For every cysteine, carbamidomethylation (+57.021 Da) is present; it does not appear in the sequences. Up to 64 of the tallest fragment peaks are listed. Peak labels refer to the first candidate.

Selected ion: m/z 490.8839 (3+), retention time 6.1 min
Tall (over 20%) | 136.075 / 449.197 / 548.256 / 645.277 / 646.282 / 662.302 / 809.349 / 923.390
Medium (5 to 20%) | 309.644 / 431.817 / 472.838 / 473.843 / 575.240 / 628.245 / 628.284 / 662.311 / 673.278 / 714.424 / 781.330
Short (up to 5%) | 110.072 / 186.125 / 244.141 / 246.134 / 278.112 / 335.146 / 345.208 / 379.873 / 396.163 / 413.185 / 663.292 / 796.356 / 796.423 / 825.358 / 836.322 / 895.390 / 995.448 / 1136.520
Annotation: 136.08 [imm. Y], 244.14 [b2], 278.11 [int. YN], 335.15 [y2], 396.16 [b7-H2O(2+)], 413.19 [y6(2+)], 449.20 [y3], 548.26 [y4], 575.24 [b5], 645.28 [y5-NH3], 646.28 [b6], 662.30 [y5], 809.35 [b7], 825.36 [y6], 895.39 [a8], 923.39 [b8]
Best hit: SRSEDAYNVNCR (near certain)
Precursor mass error: -1.3 ppm
Share of listed intensity explained: 76%
Bonds covered: 7 of 11
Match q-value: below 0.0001
Order not shown by the fragments: S1-R2, S3-D5, C11-R12

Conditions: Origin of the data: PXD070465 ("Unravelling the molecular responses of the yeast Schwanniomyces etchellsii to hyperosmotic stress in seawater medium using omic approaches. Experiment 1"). Conditions of this sample: organism: Schwanniomyces etchellsii; strain: CECT 11406; material: yeast cells. Cleavage enzyme: trypsin. MS instrument: TripleTOF 6600+.